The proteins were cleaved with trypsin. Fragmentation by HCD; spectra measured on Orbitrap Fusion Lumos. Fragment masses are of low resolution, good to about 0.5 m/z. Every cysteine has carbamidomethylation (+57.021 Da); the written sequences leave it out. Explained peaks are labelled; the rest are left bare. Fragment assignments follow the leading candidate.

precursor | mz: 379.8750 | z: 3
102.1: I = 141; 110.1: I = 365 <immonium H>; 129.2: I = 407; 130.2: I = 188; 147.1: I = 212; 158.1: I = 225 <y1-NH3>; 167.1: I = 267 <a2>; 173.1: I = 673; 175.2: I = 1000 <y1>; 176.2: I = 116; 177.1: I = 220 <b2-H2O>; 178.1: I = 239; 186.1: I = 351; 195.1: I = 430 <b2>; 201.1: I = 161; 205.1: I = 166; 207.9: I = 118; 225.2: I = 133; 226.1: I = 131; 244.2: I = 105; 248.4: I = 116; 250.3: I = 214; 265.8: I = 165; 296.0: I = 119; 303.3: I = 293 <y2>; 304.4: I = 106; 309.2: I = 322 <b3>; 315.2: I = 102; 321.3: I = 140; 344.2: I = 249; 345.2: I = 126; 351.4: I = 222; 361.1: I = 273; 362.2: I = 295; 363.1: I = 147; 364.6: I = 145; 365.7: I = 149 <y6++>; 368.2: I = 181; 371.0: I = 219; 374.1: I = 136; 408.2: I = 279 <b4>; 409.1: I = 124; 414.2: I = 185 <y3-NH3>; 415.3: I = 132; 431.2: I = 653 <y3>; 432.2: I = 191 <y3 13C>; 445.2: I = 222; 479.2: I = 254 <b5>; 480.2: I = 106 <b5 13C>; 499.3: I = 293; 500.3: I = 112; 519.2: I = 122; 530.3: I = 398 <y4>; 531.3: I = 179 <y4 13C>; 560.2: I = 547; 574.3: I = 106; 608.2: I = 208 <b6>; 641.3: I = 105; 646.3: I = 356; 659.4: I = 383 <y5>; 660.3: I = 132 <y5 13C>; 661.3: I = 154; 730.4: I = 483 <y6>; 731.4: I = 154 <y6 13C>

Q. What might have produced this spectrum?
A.
1) GHNVAEVQKR: confident, 99%

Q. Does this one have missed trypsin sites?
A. 1 found, after K9.